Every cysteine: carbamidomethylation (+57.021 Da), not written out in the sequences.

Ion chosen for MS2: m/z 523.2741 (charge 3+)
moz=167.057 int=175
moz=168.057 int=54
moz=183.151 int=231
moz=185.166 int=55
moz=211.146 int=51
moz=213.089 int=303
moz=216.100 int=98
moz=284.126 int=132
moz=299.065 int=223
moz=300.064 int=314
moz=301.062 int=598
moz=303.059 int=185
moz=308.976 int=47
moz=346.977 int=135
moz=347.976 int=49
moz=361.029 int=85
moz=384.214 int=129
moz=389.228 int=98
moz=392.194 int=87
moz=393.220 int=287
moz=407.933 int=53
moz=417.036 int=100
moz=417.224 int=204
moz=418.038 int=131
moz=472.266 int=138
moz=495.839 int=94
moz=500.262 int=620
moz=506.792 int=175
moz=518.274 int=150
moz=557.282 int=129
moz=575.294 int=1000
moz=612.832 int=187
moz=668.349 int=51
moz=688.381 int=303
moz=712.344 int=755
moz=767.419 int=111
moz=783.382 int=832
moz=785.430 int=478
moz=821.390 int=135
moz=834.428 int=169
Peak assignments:
183.151,int(PL-CO)
211.146,int(PL)
213.089,int(PD)
216.100,int(SQ)
284.126,int(PDA)
384.214,y8-H2O(2+)
392.194,b7(2+)
393.220,y8(2+)
417.224,y4
472.266,a4
500.262,b4
518.274,y5
557.282,y6-H2O
575.294,y6
688.381,y7
712.344,b6
767.419,y8-H2O
783.382,b7
785.430,y8
Ranked matches:
1. RSQQPDAPLGTGANR: confident, 99%
Intensity explained: 66%; Cleavages seen: 7 of 14; Source protein: Gastrin (GAST, P01350); Residues: 26-40; Species: Homo sapiens

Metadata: The material is from Homo sapiens. Fragment ions were generated by HCD.